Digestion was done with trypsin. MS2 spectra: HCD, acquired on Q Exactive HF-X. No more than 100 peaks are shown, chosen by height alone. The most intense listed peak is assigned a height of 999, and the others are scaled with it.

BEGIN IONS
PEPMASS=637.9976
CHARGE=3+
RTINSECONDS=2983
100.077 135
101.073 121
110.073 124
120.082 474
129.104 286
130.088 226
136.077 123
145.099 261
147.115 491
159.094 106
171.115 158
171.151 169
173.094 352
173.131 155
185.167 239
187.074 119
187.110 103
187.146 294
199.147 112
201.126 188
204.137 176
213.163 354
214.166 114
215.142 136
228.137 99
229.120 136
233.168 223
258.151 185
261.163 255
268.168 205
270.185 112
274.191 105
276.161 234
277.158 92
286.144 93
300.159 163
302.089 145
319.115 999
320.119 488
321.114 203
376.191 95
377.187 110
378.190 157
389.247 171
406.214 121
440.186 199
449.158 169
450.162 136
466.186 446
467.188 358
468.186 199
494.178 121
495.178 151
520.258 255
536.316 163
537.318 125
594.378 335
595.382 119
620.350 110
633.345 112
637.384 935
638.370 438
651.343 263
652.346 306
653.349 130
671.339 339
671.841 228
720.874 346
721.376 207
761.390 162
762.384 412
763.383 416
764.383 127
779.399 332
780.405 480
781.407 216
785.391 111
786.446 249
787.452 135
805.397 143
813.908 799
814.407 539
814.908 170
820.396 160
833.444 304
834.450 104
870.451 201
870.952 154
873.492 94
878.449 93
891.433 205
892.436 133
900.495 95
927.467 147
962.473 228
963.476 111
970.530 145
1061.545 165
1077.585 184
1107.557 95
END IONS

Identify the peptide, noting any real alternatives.
ATIGEVGNAEHSLINW[Oxidation]GK (confidence 0.90)

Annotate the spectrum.
147.12 [y(1)], 204.14 [y(2)], 406.21 [y(3)], 520.26 [y(4)], 633.35 [y(5)], 970.53 [y(8)], 671.34 [y(12)(2+)], 720.87 [y(13)(2+)], 785.39 [y(14)(2+)], 813.91 [y(15)(2+)], 870.45 [y(16)(2+)], 173.09 [b(2)], 129.10 [y(1)-H2O], 130.09 [y(1)-NH3], 187.11 [y(2)-NH3], 805.40 [y(15)-NH3(2+)], 268.17 [b(3)-H2O], 145.10 [a(2)], 286.14 [GEV internal], 300.16 [IGE internal], 110.07 [immonium H], 159.09 [immonium W], 671.84 [y(12)(2+) isotope], 721.38 [y(13)(2+) isotope], 814.41 [y(15)(2+) isotope], 814.91 [y(15)(2+) 2nd isotope], 870.95 [y(16)(2+) isotope]

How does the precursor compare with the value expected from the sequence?
Error +11.7 ppm vs. calculated m/z 637.9902.